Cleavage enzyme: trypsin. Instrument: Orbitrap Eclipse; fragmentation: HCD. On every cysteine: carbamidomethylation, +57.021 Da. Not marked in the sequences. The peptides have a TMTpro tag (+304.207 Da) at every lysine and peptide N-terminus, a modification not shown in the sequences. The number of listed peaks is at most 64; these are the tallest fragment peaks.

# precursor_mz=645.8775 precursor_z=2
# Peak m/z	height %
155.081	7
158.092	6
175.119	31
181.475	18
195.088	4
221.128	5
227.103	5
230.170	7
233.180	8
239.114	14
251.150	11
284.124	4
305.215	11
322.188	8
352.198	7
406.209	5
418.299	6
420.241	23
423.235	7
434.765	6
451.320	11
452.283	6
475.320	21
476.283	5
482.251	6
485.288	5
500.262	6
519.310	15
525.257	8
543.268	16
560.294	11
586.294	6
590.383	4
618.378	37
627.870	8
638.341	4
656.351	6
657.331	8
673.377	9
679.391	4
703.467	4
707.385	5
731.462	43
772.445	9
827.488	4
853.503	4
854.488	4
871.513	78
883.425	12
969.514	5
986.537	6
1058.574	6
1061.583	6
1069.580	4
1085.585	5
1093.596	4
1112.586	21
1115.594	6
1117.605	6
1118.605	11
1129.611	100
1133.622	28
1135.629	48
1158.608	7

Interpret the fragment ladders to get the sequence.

For precursor m/z 645.8775 and charge 2+: neutral mass 1289.740 Da.

The y ladder begins at 19.018 (water plus a proton) and is read from the C-terminus:
y1 175.119: +156.101 = R
y2 322.188: +147.069 = F
y3 423.235: +101.047 = T
y4 560.294: +137.059 = H
y5 673.377: +113.083 = L/I
y6 772.445: +99.068 = V
y7 871.513: +99.068 = V
Spacing between the final y ion and MH+: 419.23 = D with the terminal +304.21

The b ladder begins at 1.007 (a proton) and is read from the N-terminus:
b1 420.241: +419.234 = D with the terminal +304.21
b2 519.310: +99.069 = V
b3 618.378: +99.068 = V
b4 731.462: +113.084 = L/I

The assignment is DVVLHTFR, and calculation gives its mass as 1289.742 Da. The steps do not tell L from I, so the letters chosen there are not shown by the ladders.

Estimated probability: 99%
Fragment assignments: 871.513 is y7, 731.462 is b4, 618.378 is b3, 175.119 is y1, 420.241 is b1, 543.268 is y4-NH3, 519.310 is b2, 239.114 is int HT, 251.150 is int LH, 560.294 is y4, 305.215 is whole tag, 772.445 is y6, 673.377 is y5, 322.188 is y2, 352.198 is int LHT, 423.235 is y3, 656.351 is y5-NH3, 158.092 is y1-NH3, 434.765 is b5 2+, 485.288 is b6 2+, 476.283 is b6-H2O 2+, 406.209 is y3-NH3, 854.488 is y7-NH3, 590.383 is a3, 703.467 is a4, 853.503 is y7-H2O